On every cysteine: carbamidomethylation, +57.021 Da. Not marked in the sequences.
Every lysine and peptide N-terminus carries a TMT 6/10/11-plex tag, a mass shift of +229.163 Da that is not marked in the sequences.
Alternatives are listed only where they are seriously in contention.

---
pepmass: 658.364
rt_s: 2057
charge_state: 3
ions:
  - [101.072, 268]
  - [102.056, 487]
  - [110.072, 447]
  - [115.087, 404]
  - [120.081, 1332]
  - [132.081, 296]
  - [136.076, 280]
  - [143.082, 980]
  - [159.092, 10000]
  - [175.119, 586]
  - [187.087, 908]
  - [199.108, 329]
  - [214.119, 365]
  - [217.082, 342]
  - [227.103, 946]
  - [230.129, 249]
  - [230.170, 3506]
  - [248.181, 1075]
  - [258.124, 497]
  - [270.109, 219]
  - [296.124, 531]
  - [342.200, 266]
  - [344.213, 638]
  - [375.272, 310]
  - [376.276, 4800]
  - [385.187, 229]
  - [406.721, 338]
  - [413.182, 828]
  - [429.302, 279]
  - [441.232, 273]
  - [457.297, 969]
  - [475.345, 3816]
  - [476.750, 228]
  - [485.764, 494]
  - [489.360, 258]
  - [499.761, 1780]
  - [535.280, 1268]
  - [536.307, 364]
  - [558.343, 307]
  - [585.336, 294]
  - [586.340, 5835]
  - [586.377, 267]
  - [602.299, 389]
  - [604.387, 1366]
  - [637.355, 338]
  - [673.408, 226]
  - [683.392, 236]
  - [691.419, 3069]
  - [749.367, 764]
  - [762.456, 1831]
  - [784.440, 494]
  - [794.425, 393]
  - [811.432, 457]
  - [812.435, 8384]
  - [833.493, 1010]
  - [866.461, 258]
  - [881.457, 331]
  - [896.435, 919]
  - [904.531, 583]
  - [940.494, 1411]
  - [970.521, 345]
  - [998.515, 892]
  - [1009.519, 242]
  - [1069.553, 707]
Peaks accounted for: 376.28 = y1 +K | 475.35 = y2 +V | 604.39 = y3 +E | 691.42 = y4 +S | 762.46 = y5 +A | 833.49 = y6 +A | 904.53 = y7 +A | 344.21 = b1 +N | 457.30 = b2 +L | 586.34 = b3 +E | 683.39 = b4 +P | 812.44 = b5 +E | 998.52 = b6 +W | 1069.55 = b7 +A | 586.38 = y3-H2O | 673.41 = y4-H2O | 794.43 = b5-H2O | 429.30 = a2 | 558.34 = a3 | 784.44 = a5 | 970.52 = a6 | 115.09 = internal AA-CO | 143.08 = internal AA | 199.11 = internal EP-CO | 214.12 = internal AAA | 217.08 = internal SE | 227.10 = internal EP | 230.13 = internal WA-CO | 258.12 = internal WA | 413.18 = internal PEW | 102.06 = imm E | 159.09 = imm W | 230.17 = cleaved tag
Candidate: NLEPEWAAAASEVK
Reliability: high, 99%
Other candidates: none found
Molecular formula: C83[13C]8H143N19[15N]2O27 | Theoretical neutral mass: 1972.0671 Da | Measured neutral mass: 1972.070 Da

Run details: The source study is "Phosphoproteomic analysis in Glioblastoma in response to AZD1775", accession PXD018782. In terms of species, the sample is from Homo sapiens. Proteins were subjected to digestion with trypsin. Spectra were acquired by HCD fragmentation.